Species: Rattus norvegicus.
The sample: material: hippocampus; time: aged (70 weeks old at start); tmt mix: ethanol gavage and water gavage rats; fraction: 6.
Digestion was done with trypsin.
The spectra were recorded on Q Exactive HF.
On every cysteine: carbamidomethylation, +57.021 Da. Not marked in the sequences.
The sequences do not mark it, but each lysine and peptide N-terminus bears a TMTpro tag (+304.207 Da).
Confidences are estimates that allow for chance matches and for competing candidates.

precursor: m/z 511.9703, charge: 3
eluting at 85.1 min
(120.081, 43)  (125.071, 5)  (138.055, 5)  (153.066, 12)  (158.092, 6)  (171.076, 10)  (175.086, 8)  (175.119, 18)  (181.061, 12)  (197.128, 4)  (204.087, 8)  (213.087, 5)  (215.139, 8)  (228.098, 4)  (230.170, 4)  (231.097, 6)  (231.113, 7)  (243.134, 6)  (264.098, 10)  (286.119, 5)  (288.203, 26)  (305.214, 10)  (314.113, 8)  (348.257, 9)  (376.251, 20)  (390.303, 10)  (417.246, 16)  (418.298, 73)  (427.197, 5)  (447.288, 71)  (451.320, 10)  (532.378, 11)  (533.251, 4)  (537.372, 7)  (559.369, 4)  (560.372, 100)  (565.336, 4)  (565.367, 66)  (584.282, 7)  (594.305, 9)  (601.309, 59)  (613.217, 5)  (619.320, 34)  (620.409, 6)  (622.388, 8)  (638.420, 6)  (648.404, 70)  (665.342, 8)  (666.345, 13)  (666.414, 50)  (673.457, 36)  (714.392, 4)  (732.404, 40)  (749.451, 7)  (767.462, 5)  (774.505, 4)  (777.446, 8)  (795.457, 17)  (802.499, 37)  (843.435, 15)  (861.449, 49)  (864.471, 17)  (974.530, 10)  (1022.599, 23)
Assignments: 560.372 [b3] | 447.288 [b2] | 601.309 [y4-H2O] | 861.449 [y6] | 732.404 [y5] | 802.499 [b5] | 673.457 [b4] | 619.320 [y4] | 288.203 [y2] | 376.251 [b1] | 175.119 [y1] | 417.246 [y3] | 843.435 [y6-H2O] | 532.378 [a3] | 305.214 [tag ion] | 974.530 [y7] | 348.257 [a1] | 215.139 [LE-CO internal] | 243.134 [LE internal] | 158.092 [y1-NH3] | 714.392 [y5-H2O] | 774.505 [a5]
Suggested sequence: AALLELW[Oxidation]ELR
Est. probability: 0.90
Next best: none in contention
Modified residues: oxidation on W7
Chemical formula: C65[13C]7H117N15[15N]2O19
Error: +0.2 ppm
Matched intensity: 50%
Measured neutral mass: 1532.889 Da
Order taken from the database: none